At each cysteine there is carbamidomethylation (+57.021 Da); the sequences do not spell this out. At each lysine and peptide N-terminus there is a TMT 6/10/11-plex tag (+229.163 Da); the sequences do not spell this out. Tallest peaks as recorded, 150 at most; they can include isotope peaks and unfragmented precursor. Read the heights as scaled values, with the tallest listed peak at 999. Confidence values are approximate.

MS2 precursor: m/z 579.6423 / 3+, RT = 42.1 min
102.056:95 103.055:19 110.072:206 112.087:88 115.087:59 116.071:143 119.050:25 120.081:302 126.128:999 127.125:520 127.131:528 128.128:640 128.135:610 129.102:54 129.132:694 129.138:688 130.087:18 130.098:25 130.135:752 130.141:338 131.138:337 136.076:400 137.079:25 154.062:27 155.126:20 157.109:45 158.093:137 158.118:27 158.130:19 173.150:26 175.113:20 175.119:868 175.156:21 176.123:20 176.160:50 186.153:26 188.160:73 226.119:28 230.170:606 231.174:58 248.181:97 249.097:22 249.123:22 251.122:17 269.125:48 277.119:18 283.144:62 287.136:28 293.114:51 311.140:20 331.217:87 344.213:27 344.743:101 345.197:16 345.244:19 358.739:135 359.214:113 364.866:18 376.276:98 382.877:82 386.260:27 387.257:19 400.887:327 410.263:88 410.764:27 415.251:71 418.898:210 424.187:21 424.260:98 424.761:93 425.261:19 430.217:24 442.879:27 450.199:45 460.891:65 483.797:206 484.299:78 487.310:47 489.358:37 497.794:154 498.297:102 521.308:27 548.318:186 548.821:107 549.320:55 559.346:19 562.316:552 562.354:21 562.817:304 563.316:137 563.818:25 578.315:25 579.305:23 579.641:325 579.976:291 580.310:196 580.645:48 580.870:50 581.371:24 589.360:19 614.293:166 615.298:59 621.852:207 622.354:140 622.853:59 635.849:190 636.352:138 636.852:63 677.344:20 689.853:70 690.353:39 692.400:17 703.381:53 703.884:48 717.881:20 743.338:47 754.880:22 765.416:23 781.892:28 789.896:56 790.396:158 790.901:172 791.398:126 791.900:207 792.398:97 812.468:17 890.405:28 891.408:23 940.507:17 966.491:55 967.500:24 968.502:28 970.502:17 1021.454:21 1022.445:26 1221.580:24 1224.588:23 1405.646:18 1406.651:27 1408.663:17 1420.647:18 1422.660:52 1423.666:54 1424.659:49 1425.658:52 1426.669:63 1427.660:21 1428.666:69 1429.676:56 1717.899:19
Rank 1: EKMFEFYER
ID confidence: 99%
Not ruled out: none close
Modifications: only the fixed ones
Error: +2.4 ppm
Matched intensity: 70%
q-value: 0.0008
Ion assignments: 102.056: immonium E, 112.087: immonium R-NH3, 120.081: immonium F, 126.128: reporter ion, 127.125: reporter ion, 127.131: reporter ion, 128.128: reporter ion, 128.135: reporter ion, 129.132: reporter ion, 129.138: reporter ion, 130.135: reporter ion, 130.141: reporter ion, 131.138: reporter ion, 136.076: immonium Y, 137.079: immonium Y M+1, 157.109: y1-H2O, 158.093: y1-NH3, 175.119: y1, 176.123: y1 M+1, 230.170: intact tag, 231.174: intact tag M+1, 249.123: internal FE-CO, 277.119: internal FE, 283.144: internal FY-CO, 287.136: y2-NH3, 293.114: internal YE, 311.140: internal FY, 331.217: a1, 358.739: b2++, 359.214: b1, 415.251: b3-H2O++, 424.187: internal FEF, 424.260: b3++, 424.761: b3++ M+1, 425.261: b3++ M+2, 450.199: y3-NH3, 497.794: b4++, 498.297: b4++ M+1, 562.316: b5++, 562.817: b5++ M+1, 563.316: b5++ M+2, 563.818: b5++ M+3, 579.641: prec+++, 579.976: prec+++ M+1, 580.310: prec+++ M+2, 580.645: prec+++ M+3, 614.293: y4, 615.298: y4 M+1, 635.849: b6++, 636.352: b6++ M+1, 636.852: b6++ M+2, 689.853: y8++, 690.353: y8++ M+1, 743.338: y5, 765.416: internal KMFE, 890.405: y6, 891.408: y6 M+1, 1021.454: y7

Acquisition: The origin of the sample is Mus musculus. Experimental condition: strain: C57BL/6 background; material: tibialis anterior muscle; health: mixed: healthy and Duchenne muscular dystrophy models; time: 16 weeks of age; multiplexed genotypes: wild type, mdx, mdx52 (3 mice each); fraction: IEF fraction 70. Proteolysis: trypsin. The fragmentation method was HCD, and the measurements were made on Q Exactive.